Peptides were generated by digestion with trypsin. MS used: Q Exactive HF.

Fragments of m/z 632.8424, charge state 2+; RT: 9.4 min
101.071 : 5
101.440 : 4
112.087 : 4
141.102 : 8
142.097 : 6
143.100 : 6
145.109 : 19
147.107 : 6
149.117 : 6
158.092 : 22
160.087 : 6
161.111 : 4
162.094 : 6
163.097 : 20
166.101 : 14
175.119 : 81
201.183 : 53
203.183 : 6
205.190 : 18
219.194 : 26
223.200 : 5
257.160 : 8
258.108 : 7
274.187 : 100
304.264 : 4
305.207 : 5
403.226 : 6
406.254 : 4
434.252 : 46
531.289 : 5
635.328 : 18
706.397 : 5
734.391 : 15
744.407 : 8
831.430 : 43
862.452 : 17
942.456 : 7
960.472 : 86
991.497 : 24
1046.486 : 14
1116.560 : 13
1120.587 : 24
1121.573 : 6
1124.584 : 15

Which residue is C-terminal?
R, arginine.

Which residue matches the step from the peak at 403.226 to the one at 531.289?
Taking the difference yields 128.063, in agreement with glutamine (Q), residue mass 128.059.

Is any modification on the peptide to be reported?
Modified: yes (an iTRAQ 8-plex tag on the N-terminus).

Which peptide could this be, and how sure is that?
(+304.21)-ESNVQEVR (very high)

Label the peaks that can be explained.
m/z 101.071: immonium Q
m/z 112.087: immonium R-NH3
m/z 158.092: y1-NH3
m/z 175.119: y1
m/z 257.160: y2-NH3
m/z 258.108: int QE
m/z 274.187: y2
m/z 403.226: y3
m/z 406.254: a1
m/z 434.252: b1
m/z 531.289: y4
m/z 635.328: b3
m/z 706.397: a4
m/z 734.391: b4
m/z 744.407: y6
m/z 831.430: y7
m/z 862.452: b5
m/z 991.497: b6